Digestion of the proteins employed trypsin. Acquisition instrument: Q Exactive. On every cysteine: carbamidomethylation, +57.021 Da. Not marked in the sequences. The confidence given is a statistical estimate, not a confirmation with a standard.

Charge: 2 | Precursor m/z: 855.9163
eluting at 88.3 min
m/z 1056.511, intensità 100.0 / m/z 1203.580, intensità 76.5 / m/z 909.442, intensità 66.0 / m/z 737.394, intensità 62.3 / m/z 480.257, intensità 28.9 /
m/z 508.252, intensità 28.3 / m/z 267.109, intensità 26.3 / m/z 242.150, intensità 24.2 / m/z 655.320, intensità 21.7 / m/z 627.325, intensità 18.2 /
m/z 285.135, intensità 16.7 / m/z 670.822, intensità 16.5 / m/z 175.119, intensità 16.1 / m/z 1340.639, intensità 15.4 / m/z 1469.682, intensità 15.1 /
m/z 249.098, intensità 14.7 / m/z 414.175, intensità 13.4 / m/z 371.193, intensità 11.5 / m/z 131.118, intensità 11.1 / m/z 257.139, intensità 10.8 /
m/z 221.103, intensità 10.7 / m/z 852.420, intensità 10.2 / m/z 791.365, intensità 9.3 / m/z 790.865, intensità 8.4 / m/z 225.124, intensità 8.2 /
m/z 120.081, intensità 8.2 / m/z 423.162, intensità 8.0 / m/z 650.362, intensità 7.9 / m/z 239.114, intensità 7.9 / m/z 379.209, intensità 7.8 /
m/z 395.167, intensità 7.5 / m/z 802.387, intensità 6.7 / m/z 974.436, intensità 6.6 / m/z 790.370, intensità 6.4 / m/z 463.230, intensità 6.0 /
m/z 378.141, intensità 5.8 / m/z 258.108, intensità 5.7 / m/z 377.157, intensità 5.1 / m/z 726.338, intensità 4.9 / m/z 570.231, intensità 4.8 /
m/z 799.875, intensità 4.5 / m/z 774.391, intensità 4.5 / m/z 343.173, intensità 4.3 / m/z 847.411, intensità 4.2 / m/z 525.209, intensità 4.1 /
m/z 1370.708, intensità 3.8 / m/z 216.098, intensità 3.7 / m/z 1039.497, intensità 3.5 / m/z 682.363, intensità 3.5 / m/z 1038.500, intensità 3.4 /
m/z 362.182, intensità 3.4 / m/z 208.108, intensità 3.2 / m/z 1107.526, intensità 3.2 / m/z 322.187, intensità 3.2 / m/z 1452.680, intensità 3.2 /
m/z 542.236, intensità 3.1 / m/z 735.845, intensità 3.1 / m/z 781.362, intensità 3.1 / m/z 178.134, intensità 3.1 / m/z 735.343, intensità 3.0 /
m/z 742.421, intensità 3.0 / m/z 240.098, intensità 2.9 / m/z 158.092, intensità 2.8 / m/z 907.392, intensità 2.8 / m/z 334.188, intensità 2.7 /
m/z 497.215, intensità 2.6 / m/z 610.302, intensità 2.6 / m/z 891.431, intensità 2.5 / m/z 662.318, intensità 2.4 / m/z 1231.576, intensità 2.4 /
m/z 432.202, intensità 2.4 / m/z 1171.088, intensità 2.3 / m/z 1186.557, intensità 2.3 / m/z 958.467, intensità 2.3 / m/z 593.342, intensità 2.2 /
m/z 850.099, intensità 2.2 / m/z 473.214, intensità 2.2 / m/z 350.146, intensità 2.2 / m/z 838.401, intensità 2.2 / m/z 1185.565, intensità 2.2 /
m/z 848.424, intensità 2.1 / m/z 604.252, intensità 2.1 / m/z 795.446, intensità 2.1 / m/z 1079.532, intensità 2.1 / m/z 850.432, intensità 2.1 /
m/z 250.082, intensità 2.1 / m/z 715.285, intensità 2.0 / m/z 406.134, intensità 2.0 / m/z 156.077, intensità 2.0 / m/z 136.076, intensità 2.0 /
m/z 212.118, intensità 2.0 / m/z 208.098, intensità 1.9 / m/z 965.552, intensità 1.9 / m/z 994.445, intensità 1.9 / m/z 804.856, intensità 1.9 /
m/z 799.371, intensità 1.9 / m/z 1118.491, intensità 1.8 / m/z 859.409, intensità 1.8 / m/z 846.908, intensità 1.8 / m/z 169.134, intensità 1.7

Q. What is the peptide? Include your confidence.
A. IQEHFFGDSGLTGFR
P(correct): 0.99
Not ruled out: none

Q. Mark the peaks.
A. imm(F) = 120.081 | y1-NH3+ = 158.092 | y1+ = 175.119 | b2-NH3+ = 225.124 | internal-EH-CO = 239.114 | internal-QE-H2O = 240.098 | b2+ = 242.150 | internal-EH-H2O = 249.098 | internal-HF-CO = 257.139 | internal-QE = 258.108 | internal-EH = 267.109 | internal-HF = 285.135 | y2+ = 322.187 | y3-NH3+ = 362.182 | b3+ = 371.193 | internal-QEH-H2O = 377.157 | y3+ = 379.209 | internal-QEH = 395.167 | internal-EHF = 414.175 | internal-HFF = 432.202 | y4-NH3+ = 463.230 | y4+ = 480.257 | b4+ = 508.252 | internal-QEHF = 542.236 | y5+ = 593.342 | a5+ = 627.325 | y6+ = 650.362 | b5+ = 655.320 | y12++ = 670.822 | y13-H2O++ = 726.338 | y13++ = 735.343 | y13++ iso1 = 735.845 | y7+ = 737.394 | a6+ = 774.391 | y14-H2O++ = 790.370 | y14-NH3++ = 790.865 | y14-NH3++ iso1 = 791.365 | y14++ = 799.371 | b6+ = 802.387 | parent-H2O++ = 846.908 | y8+ = 852.420 | b7+ = 859.409 | y9-H2O+ = 891.431 | y9+ = 909.442 | b8+ = 974.436 | y10-H2O+ = 1038.500 | y10-H2O+ iso1 = 1039.497 | y10+ = 1056.511 | b10+ = 1118.491 | y11-H2O+ = 1185.565 | y11-NH3+ = 1186.557 | y11+ = 1203.580 | b11+ = 1231.576 | y12+ = 1340.639 | y13+ = 1469.682

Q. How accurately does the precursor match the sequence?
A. Calculation gives m/z 855.9154, hence an error of +1.1 ppm.

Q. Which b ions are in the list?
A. b2, b3, b4, b5, b6, b7, b8, b10 and b11.

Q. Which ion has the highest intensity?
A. m/z 1056.511 represents y10+, namely the last 10 residues (FGDSGLTGFR), charge 1+.